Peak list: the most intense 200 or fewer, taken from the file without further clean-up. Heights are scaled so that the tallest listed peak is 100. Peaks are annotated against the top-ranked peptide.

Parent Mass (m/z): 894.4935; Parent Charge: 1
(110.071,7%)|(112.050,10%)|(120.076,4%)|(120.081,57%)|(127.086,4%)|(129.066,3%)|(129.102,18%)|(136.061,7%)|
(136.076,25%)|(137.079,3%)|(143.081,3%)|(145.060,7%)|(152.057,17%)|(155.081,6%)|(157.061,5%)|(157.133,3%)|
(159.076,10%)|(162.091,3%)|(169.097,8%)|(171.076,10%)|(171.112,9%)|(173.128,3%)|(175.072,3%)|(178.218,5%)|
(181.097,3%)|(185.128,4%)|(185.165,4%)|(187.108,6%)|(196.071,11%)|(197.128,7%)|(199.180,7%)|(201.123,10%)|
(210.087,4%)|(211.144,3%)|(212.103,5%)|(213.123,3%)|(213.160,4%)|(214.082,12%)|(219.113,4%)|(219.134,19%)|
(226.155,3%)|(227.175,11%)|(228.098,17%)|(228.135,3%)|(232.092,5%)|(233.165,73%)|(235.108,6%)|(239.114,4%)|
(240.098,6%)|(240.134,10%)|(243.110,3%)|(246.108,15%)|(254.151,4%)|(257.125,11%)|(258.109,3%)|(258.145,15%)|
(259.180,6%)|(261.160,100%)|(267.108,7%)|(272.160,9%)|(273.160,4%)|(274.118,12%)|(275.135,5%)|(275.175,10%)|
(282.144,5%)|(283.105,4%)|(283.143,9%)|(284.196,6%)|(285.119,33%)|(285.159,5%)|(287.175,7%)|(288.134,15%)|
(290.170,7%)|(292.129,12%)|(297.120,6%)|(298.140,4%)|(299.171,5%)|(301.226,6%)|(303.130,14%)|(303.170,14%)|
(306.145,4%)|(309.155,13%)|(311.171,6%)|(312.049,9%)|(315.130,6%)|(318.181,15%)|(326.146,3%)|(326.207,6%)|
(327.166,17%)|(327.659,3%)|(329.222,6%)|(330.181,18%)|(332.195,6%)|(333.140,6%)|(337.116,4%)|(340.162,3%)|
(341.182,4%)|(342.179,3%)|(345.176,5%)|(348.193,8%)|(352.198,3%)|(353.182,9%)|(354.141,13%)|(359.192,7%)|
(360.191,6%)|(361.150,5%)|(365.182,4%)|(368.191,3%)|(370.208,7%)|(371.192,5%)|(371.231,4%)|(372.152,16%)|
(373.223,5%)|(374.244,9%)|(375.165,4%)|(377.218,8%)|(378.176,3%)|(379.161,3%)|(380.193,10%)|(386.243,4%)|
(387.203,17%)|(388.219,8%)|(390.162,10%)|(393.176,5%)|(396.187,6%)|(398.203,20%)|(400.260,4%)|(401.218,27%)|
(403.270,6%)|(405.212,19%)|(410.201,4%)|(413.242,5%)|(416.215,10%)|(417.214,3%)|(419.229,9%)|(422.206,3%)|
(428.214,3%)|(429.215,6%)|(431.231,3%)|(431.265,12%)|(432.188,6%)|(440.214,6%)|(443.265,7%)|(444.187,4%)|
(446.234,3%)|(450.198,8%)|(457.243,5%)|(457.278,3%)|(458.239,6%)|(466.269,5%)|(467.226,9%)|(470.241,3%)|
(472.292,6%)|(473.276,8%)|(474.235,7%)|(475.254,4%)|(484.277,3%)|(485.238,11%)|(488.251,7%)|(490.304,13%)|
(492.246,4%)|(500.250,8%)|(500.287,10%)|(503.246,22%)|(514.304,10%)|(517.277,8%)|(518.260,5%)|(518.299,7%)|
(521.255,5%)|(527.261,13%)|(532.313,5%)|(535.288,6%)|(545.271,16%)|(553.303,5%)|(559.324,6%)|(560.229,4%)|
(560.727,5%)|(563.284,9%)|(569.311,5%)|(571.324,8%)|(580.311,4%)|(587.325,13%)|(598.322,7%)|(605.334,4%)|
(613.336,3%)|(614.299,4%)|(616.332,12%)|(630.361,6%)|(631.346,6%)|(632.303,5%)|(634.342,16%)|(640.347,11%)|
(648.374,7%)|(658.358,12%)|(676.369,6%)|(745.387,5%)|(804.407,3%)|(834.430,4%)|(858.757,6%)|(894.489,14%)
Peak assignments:
219.134 → y2 +SL
290.170 → y3 +A
521.255 → y6 +GSS
634.342 → y7 +L
261.160 → b2 +FL
374.244 → b3 +L
431.265 → b4 +G
518.299 → b5 +S
605.334 → b6 +S
676.369 → b7 +A
201.123 → y2-H2O
272.160 → y3-H2O
359.192 → y4-H2O
503.246 → y6-H2O
616.332 → y7-H2O
500.287 → b5-H2O
658.358 → b7-H2O
745.387 → b8-H2O
233.165 → a2
403.270 → a4
490.304 → a5
648.374 → a7
894.489 → prec
214.082 → GSS-H2O internal
228.098 → SSA-H2O internal
232.092 → GSS internal
240.134 → LGS-H2O internal
246.108 → SSA internal
258.145 → LGS internal
284.196 → LLG internal
303.130 → GSSA internal
333.140 → SSAS internal
345.176 → LGSS internal
371.231 → LLGS internal
120.081 → immonium F
Call: FLLGSSASL
Probability correct: 0.99
Chemical formula: C41H67N9O13 | Share of listed intensity explained: 32% | Bond coverage: 6 of 8 | Observed mass: 893.486 Da | Order taken from the database: F1-L2, S8-L9

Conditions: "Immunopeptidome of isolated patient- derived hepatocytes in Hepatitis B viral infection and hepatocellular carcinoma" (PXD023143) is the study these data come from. Sample: Homo sapiens. These peptides were analyzed without prior protease digestion. Acquisition: HCD on Orbitrap Fusion Lumos.